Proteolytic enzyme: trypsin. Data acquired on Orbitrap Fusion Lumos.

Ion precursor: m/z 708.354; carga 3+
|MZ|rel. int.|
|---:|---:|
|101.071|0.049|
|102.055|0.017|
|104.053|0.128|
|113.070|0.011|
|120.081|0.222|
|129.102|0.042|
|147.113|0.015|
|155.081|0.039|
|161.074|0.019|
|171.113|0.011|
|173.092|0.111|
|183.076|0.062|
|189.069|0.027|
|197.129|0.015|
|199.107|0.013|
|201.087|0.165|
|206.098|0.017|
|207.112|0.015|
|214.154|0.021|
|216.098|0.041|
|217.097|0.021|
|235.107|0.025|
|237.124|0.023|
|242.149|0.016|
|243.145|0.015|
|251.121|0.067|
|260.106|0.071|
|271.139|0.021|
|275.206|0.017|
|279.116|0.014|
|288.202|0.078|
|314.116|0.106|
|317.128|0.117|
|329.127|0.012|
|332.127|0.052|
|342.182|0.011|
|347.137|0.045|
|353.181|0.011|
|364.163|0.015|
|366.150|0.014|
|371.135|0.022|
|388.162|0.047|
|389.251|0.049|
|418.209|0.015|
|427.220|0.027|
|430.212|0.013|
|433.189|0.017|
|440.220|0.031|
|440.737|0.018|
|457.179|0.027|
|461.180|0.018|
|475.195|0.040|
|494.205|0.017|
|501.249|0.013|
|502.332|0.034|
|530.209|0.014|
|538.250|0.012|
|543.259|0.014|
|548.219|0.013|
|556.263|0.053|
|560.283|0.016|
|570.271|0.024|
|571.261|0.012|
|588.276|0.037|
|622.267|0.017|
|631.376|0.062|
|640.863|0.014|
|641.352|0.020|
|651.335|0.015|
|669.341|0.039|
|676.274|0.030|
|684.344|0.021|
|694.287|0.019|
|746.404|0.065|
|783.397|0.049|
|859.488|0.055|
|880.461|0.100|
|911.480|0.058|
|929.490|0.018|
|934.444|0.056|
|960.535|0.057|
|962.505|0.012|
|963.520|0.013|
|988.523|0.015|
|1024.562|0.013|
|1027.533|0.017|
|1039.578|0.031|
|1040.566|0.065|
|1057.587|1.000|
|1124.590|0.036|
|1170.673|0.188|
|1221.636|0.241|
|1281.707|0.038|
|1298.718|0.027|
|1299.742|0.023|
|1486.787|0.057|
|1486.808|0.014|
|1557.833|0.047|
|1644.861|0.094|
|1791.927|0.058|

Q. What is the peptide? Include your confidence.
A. EAMFSAGMQLPTLDEINKK
Confidence: confident, 99%

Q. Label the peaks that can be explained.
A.
immonium Q 101.07
a1 102.06
immonium M 104.05
immonium F 120.08
y1-18 129.10
y1 147.11
internal-GM-28 161.07
internal-PT-28 171.11
a2 173.09
b2-18 183.08
internal-GM 189.07
internal-PT 199.11
b2 201.09
internal-FS-28 207.11
internal-QL-28 214.15
internal-SAG 216.10
internal-FS-18 217.10
internal-FS 235.11
internal-QL 242.15
internal-NK 243.15
internal-MF-28 251.12
internal-MQ 260.11
y2 275.21
internal-MF 279.12
b3-18 314.12
internal-GMQ 317.13
b3 332.13
internal-SAGM 347.14
internal-MFS 366.15
internal-AGMQ 388.16
y3 389.25
internal-PTLD 427.22
internal-GMQL 430.21
b4-18 461.18
y4 502.33
b5-18 548.22
internal-PTLDE 556.26
y5 631.38
y11-18^2 640.86
y11-17^2 641.35
internal-PTLDEI 669.34
b7-18 676.27
b7 694.29
y6 746.40
y7 859.49
y8 960.54
y9-18 1039.58
y9-17 1040.57
y9 1057.59
y10 1170.67
y11-17 1281.71
y11 1298.72
y13 1486.79
y14 1557.83
y15 1644.86
y16 1791.93

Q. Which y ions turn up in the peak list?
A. y1, y2, y3, y4, y5, y6, y7, y8, y9, y10, y11, y13, y14, y15 and y16.

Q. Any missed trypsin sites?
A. Missed cleavage count: 1; located after K18.